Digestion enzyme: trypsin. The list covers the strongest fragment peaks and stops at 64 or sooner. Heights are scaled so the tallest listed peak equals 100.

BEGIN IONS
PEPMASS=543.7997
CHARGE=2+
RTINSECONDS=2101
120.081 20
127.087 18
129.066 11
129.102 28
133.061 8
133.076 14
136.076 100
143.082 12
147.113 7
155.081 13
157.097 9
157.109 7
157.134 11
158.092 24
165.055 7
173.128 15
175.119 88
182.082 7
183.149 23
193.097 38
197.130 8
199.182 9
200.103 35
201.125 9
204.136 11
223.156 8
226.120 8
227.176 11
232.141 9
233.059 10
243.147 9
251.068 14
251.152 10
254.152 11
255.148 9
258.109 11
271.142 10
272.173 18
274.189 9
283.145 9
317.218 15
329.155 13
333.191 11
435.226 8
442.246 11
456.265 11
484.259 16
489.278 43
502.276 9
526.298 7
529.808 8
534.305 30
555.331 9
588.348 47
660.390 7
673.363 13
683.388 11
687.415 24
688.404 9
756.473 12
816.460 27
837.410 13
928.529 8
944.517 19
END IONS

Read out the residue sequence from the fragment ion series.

Taking the precursor at m/z 543.7997 with its charge of 2+, we get a neutral mass of 1085.585 Da.

y ions: C-terminus first, starting mass water plus a proton (19.018):
y1 175.119: +156.101 = R
y3 333.191: +158.072 = a gap (could be A + S, or G + T, in either order)
y 489.278: +156.087 = a gap (could be R, or G + V, in either order)
y 588.348: +99.070 = V
y 687.415: +99.067 = V
y 816.460: +129.045 = E
y 944.517: +128.057 = a gap (could be Q, or A + G, in either order)
The whole peptide (MH+) lies 142.08 above the last y ion, matching a mass that would fit A + A

b series read N-terminus first; origin at a proton (1.007):
b2 143.082: +142.075 = a mass that would fit A + A
b3 200.103: +57.021 = G
b4 271.142: +71.039 = A

So far the sequence reads [142.075 Da]GAEVV[156.087 Da][158.072 Da]R, with masses in place of the unread parts.

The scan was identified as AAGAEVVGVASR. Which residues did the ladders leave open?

AA accounts for the 142.075 gap (calc. 142.074).
GV accounts for the 156.087 gap (calc. 156.090).
AS accounts for the 158.072 gap (calc. 158.069).
Calculated mass 1085.583 Da; observed 1085.585 Da.

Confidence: secure
Ions assigned: 143.082: b2, 157.109: y1-H2O, 158.092: y1-NH3, 175.119: y1, 200.103: b3, 243.147: a4, 258.109: internal-GAE, 271.142: b4, 333.191: y3, 489.278: y5, 588.348: y6, 687.415: y7, 816.460: y8, 944.517: y10
Likely interfering peptide: RGDIIQLNR (2+, m/z 542.81): 329.155: b3, 683.388: b6, 756.473: y6, 928.529: y8